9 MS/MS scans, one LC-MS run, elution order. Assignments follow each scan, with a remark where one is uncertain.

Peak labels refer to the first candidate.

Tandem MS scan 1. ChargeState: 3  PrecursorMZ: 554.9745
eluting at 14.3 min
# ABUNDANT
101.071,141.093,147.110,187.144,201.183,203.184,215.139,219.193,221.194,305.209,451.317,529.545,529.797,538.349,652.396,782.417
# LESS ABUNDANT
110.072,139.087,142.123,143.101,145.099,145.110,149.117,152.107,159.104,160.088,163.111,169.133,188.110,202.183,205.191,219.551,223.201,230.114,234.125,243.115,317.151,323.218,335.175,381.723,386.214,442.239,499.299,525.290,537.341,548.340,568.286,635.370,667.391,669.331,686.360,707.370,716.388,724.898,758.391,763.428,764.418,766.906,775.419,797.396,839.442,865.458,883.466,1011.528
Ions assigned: 451.32 -> y1; 538.35 -> y2; 652.40 -> y3; 724.90 -> y10++; 775.42 -> y11++; 215.14 -> b2; 499.30 -> b4; 667.39 -> b6; 782.42 -> b7; 883.47 -> b8; 442.24 -> b8++; 1011.53 -> b9; 635.37 -> y3-NH3; 763.43 -> y4-NH3; 381.72 -> y4-H2O++; 525.29 -> y7-H2O++; 716.39 -> y10-NH3++; 766.91 -> y11-NH3++; 764.42 -> b7-H2O; 865.46 -> b8-H2O; 187.14 -> a2; 386.21 -> TQR internal; 101.07 -> Q immonium
Plausible peptides:
* LTQRPADTQNSK(itraq8): 0.99
Mods: an iTRAQ 8-plex tag on K12; Chemical formula: C62[13C]7H119N22[15N]O24; Monoisotopic mass: 1661.9004 Da; Precursor error: +0.8 ppm; Share of listed intensity explained: 42%; Cleavages seen: 9 of 11

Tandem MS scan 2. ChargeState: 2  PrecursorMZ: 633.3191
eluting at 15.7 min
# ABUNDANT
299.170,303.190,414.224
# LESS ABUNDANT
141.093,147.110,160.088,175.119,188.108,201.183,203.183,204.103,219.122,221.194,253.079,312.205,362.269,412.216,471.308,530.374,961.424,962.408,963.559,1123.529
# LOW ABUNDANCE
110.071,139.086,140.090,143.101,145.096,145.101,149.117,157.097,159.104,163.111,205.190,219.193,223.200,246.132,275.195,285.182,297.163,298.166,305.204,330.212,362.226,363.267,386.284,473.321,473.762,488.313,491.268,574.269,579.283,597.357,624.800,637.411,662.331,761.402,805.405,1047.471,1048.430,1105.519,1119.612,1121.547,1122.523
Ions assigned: 175.12 -> y1; 574.27 -> y5; 579.28 -> b3; 624.80 -> prec-NH3++
Plausible peptides:
* (itraq8)-GGC(cam)LGNNNR: 0.30

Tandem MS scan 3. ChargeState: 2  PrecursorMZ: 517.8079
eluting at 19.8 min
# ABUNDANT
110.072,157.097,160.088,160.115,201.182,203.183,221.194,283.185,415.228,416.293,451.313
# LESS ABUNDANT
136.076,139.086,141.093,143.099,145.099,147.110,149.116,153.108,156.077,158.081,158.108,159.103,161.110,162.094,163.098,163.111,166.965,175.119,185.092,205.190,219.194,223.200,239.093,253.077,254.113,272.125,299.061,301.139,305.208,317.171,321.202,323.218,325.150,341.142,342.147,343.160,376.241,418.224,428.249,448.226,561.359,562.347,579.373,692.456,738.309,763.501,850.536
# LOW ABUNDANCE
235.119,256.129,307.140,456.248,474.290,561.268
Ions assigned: 451.31 -> y1; 579.37 -> y2; 692.46 -> y3; 763.50 -> y4; 272.13 -> b3; 343.16 -> b4; 456.25 -> b5; 562.35 -> y2-NH3; 254.11 -> b3-H2O; 325.15 -> b4-H2O; 428.25 -> a5
Plausible peptides:
* AAEALQK(itraq8): 0.60

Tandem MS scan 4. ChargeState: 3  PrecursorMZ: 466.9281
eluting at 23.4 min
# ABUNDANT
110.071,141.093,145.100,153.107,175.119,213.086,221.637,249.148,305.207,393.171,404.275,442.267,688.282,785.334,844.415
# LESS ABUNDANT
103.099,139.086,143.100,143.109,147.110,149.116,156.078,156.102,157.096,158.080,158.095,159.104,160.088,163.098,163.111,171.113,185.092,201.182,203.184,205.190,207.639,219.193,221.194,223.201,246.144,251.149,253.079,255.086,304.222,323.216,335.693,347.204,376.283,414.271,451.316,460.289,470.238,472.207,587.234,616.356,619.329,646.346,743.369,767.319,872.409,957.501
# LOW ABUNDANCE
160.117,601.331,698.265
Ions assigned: 175.12 -> y1; 347.20 -> y3; 460.29 -> y4; 646.35 -> y6; 743.37 -> y7; 844.42 -> y8; 957.50 -> y9; 442.27 -> b1; 221.64 -> b1++; 470.24 -> b6++; 158.10 -> y1-NH3; 414.27 -> a1; 110.07 -> H immonium
Plausible peptides:
* (itraq8)-HLTD(-h2o)GEIATR: 0.70
* (itraq8)-HLT(-h2o)DGEIATR: 0.15
The doubt is over which residue is modified.

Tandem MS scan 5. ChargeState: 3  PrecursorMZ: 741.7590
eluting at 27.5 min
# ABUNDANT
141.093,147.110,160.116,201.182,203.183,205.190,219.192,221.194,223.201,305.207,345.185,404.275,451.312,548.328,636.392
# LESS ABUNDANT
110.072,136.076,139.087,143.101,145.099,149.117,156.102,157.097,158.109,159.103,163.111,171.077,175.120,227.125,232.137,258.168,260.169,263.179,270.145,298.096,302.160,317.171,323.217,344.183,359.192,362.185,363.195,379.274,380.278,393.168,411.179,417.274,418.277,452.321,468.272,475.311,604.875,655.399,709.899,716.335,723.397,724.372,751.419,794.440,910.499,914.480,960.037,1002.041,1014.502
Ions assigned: 451.31 -> y1; 636.39 -> y3; 751.42 -> y4; 914.48 -> y5; 910.50 -> y11++; 404.28 -> b1; 548.33 -> b3; 604.88 -> b6++; 655.40 -> b7++; 794.44 -> b9++; 136.08 -> Y immonium
Plausible peptides:
* (itraq8)-VSGK(itraq8)DLTYN(deam)GQK(itraq8): 0.99
Mods: an iTRAQ 8-plex tag on the N-terminus, an iTRAQ 8-plex tag on K4, deamidation on N9 and an iTRAQ 8-plex tag on K12; Chemical formula: C77[13C]21H163N24[15N]3O30; Monoisotopic mass: 2222.2675 Da; Precursor error: -5.5 ppm; Share of listed intensity explained: 19%; Cleavages seen: 7 of 11

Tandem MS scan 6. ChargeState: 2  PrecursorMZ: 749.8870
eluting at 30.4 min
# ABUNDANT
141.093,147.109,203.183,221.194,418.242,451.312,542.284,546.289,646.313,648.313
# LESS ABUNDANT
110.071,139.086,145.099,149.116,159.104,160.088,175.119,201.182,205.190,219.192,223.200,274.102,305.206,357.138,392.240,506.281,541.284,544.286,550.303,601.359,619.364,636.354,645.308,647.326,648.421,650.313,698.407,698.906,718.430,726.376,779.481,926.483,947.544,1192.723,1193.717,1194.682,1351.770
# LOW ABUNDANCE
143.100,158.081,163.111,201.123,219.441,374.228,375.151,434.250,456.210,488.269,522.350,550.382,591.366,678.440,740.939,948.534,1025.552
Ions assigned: 451.31 -> y1; 726.38 -> y3; 926.48 -> y5; 1025.55 -> y6; 274.10 -> b3; 375.15 -> b4; 357.14 -> b4-H2O; 456.21 -> b5-H2O
Plausible peptides:
* TGDTVVSLC(cam)DK(itraq8): 0.40
* TGDTVVSIC(cam)DK(itraq8): 0.40
I/L variants: identical fragment masses.

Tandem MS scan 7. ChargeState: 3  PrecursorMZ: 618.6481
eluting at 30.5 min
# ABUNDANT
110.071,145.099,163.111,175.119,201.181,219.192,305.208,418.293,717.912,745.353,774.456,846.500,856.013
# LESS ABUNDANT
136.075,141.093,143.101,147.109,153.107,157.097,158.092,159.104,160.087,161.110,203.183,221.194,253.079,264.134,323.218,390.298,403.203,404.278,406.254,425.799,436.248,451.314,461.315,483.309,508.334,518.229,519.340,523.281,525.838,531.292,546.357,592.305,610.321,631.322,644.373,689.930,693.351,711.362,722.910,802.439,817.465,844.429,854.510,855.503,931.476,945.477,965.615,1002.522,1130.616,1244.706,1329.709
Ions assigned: 175.12 -> y1; 403.20 -> y3; 518.23 -> y4; 631.32 -> y5; 745.35 -> y6; 844.43 -> y7; 945.48 -> y8; 436.25 -> b1; 523.28 -> b2; 610.32 -> b3; 711.36 -> b4; 158.09 -> y1-NH3; 592.31 -> b3-H2O; 693.35 -> b4-H2O
Plausible peptides:
* (itraq8)-MSSTPTTVNLDNNR: 0.99
Mods: an iTRAQ 8-plex tag on the N-terminus; Chemical formula: C68[13C]7H128N23[15N]O28S; Monoisotopic mass: 1852.9256 Da; Precursor error: -1.7 ppm; Share of listed intensity explained: 19%; Cleavages seen: 11 of 13

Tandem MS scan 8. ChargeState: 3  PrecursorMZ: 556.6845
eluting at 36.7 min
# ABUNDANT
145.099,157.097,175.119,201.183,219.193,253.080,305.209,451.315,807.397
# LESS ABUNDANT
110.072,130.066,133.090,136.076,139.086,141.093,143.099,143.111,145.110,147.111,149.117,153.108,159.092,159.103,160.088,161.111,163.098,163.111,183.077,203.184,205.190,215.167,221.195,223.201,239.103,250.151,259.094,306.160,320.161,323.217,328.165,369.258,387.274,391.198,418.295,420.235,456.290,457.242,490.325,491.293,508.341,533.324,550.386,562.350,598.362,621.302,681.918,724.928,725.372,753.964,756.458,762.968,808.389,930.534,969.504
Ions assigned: 175.12 -> y1; 930.53 -> y8; 369.26 -> b1++; 490.33 -> b3++; 598.36 -> b5++
Plausible peptides:
* (itraq8)-K(itraq8)IEESLLAR as its M+1 isotope: 0.30

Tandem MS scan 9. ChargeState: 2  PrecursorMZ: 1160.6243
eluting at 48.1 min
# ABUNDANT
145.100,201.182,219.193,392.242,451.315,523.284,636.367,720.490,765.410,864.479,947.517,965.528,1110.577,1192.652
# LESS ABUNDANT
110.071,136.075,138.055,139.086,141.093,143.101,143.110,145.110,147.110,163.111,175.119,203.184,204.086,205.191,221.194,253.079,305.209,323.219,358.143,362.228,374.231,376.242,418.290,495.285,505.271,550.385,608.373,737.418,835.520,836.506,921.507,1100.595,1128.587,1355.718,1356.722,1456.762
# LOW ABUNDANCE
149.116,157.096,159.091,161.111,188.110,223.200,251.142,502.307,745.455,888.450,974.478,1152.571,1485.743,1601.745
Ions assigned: 451.32 -> y1; 550.39 -> y2; 720.49 -> y4; 835.52 -> y5; 1192.65 -> y8; 1355.72 -> y9; 1456.76 -> y10; 392.24 -> b1; 523.28 -> b2; 636.37 -> b3; 765.41 -> b4; 864.48 -> b5; 965.53 -> b6; 1128.59 -> b7; 505.27 -> b2-H2O; 947.52 -> b6-H2O; 1110.58 -> b7-H2O; 495.29 -> a2; 608.37 -> a3; 737.42 -> a4; 1100.60 -> a7; 358.14 -> PME internal; 136.08 -> Y immonium; 1356.72 -> y9 iso1
Plausible peptides:
* (itraq8)-SMLEVTYPMEN(deam)GIVK(itraq8): 0.99
Mods: an iTRAQ 8-plex tag on the N-terminus, deamidation on N11 and an iTRAQ 8-plex tag on K15; Chemical formula: C89[13C]14H170N22[15N]2O31S2; Monoisotopic mass: 2319.2316 Da; Precursor error: +1.1 ppm; Share of listed intensity explained: 58%; Cleavages seen: 11 of 14

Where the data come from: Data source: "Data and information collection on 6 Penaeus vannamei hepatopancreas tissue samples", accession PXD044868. Material from Penaeus vannamei was analysed. The sample: material: hepatopancreas; treatment: white spot syndrome virus infection; time: 12 h post infection. Cleavage enzyme: trypsin. Instrument: Q Exactive HF.